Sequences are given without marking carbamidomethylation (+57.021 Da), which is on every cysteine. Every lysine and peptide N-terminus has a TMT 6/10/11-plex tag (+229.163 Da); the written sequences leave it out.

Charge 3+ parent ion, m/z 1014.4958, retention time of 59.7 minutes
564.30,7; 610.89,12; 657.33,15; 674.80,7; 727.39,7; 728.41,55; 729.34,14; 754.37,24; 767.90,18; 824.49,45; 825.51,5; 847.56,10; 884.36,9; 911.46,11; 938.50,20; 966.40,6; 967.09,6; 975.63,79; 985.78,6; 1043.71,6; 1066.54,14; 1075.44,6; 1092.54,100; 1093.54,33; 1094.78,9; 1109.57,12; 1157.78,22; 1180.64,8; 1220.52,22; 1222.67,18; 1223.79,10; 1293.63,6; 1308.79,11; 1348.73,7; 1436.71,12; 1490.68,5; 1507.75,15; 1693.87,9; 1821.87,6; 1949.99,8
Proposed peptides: {"GNQGAAPIQNQQAWQQPGNPYSSSQR": "almost certain"}
Modifications: only the fixed ones; Elemental formula: C126[13C]4H198N41[15N]O43; Calculated monoisotopic mass: 3040.4702 Da; Share of listed intensity explained: 88%; Bond coverage: 13 of 25; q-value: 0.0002; Observed mass: 3040.466 Da; Stretches of unproven order: G1-A5, P7-Q9, P17-N19, S22-R26
What each peak is:
564.30,7 (y5); 610.89,12 (y11(2+)); 657.33,15 (b5); 674.80,7 (y12(2+)); 727.39,7 (y6); 728.41,55 (b6); 729.34,14 (b6 M+1); 754.37,24 (b13(2+)); 767.90,18 (y13(2+)); 824.49,45 (y7); 825.51,5 (?); 847.56,10 (b14(2+)); 884.36,9 (?); 911.46,11 (b15(2+)); 938.50,20 (b8 or y8); 966.40,6 (b16-H2O(2+)); 967.09,6 (?); 975.63,79 (b16(2+)); 985.78,6 (?); 1043.71,6 (?); 1066.54,14 (b9); 1075.44,6 (y10-NH3); 1092.54,100 (y10); 1093.54,33 (y10 M+1); 1094.78,9 (?); 1109.57,12 (?); 1157.78,22 (y20(2+)); 1180.64,8 (b10); 1220.52,22 (y11); 1222.67,18 (?); 1223.79,10 (?); 1293.63,6 (?); 1308.79,11 (b11); 1348.73,7 (y12); 1436.71,12 (b12); 1490.68,5 (b13-NH3); 1507.75,15 (b13); 1693.87,9 (b14); 1821.87,6 (b15); 1949.99,8 (b16)

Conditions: Sample species: Homo sapiens. Experimental condition: fraction: 17. Proteolysis was carried out with trypsin. MS/MS on Orbitrap Fusion Lumos, fragmentation by CID. MS2 resolution: low (0.5 m/z tolerance).